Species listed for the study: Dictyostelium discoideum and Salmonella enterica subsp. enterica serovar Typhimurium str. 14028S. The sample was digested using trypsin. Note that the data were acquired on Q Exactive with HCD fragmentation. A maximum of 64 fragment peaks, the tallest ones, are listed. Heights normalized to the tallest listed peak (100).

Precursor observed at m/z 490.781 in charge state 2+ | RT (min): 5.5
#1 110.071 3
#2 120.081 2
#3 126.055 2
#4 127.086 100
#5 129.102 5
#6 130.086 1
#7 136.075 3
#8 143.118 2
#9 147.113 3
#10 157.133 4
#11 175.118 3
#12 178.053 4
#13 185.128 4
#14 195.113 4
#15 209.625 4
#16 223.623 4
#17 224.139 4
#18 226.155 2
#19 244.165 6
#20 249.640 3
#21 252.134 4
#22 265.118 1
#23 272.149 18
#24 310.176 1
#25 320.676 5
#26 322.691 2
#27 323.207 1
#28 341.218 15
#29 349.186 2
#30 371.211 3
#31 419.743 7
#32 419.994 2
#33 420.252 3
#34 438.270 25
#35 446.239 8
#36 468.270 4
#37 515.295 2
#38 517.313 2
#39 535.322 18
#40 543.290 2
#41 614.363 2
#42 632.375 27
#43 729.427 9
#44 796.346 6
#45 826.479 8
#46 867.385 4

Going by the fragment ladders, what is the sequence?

For precursor m/z 490.781 and charge 2+: neutral mass 979.547 Da.

y fragments, read from the C-terminus, starting with one water and one proton (19.018):
y1 147.113: +128.095 = K
y2 244.165: +97.052 = P
y3 341.218: +97.053 = P
y4 438.270: +97.052 = P
y5 535.322: +97.052 = P
y6 632.375: +97.053 = P
y7 729.427: +97.052 = P
y8 826.479: +97.052 = P
What is left from the last y ion to MH+: 154.08 = P with the terminal +57.02

Starting from a proton (1.007), the b series reads from the N-terminus:
b? 252.134: +251.127 = a gap, left open
b? 349.186: +97.052 = P
b? 446.239: +97.053 = P
b? 543.290: +97.051 = P

[Carbamidomethyl]-PPPPPPPPK matches; calculated mass 979.549 Da.

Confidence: 90%
Peak annotations:
a1 127.086
y1-H2O 129.102
y1-NH3 130.086
y1 147.113
internal-PP 195.113
a2 224.139
y2-H2O 226.155
y2 244.165
b2 252.134
y3-H2O 323.207
y3 341.218
b3 349.186
y4 438.270
b4 446.239
a5 515.295
y5 535.322
b5 543.290
y6 632.375
y7 729.427
y8 826.479